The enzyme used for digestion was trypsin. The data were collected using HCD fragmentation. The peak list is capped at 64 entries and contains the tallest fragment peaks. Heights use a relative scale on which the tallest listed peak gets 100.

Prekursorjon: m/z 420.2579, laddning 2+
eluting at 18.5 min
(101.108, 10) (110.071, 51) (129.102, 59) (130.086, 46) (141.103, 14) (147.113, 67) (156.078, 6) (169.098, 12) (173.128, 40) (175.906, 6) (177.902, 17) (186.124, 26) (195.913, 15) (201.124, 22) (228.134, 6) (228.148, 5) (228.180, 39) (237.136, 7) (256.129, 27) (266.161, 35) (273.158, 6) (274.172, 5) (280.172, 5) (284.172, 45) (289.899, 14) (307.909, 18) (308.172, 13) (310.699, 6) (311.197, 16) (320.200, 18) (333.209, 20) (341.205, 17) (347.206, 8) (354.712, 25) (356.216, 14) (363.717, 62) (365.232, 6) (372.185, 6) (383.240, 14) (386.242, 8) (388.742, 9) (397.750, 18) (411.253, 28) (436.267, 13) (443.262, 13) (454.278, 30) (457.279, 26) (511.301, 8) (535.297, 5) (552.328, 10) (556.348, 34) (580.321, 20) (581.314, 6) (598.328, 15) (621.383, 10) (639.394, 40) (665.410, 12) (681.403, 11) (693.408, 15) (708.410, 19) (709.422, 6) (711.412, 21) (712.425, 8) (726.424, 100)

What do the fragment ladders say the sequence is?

The precursor at m/z 420.2579 with charge 2+ has a neutral mass of 838.501 Da.

Reading the y ions from the C-terminus, with water plus a proton (19.018) as the start:
y1 147.113: +128.095 = K
y2 284.172: +137.059 = H
y3 383.240: +99.068 = V
y4 454.278: +71.038 = A
y5 639.394: +185.116 = K(+57.02)
y6 726.424: +87.030 = S
Interval from the last y ion to the full peptide (MH+): 113.08 = L/I

b ladder (N-terminus first), start = proton (1.007):
b2 201.124: +200.117 = a mass that would fit L/I + S, or T + V
b3 386.242: +185.118 = K(+57.02)
b4 457.279: +71.037 = A
b5 556.348: +99.069 = V
b6 693.408: +137.060 = H
End of the b ladder to MH+ - H2O: 128.09 = K

The peptide LSK(+57.02)AVHK is the match, with a theoretical mass of 838.502 Da. These steps cannot tell L from I.

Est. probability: 0.90
Peak annotations: 101.11 is imm K, 110.07 is imm H, 129.10 is y1-H2O, 130.09 is y1-NH3, 147.11 is y1, 173.13 is a2, 201.12 is b2, 237.14 is int(VH), 266.16 is y2-H2O, 273.16 is int(SK(+57.02)), 284.17 is y2, 308.17 is int(AVH), 320.20 is y5^2, 347.21 is b6^2, 354.71 is y6-H2O^2, 363.72 is y6^2, 365.23 is y3-H2O, 383.24 is y3, 386.24 is b3, 411.25 is precursor-H2O^2, 436.27 is y4-H2O, 443.26 is int(SK(+57.02)AV), 454.28 is y4, 457.28 is b4, 556.35 is b5, 639.39 is y5, 665.41 is a6, 693.41 is b6, 708.41 is y6-H2O, 726.42 is y6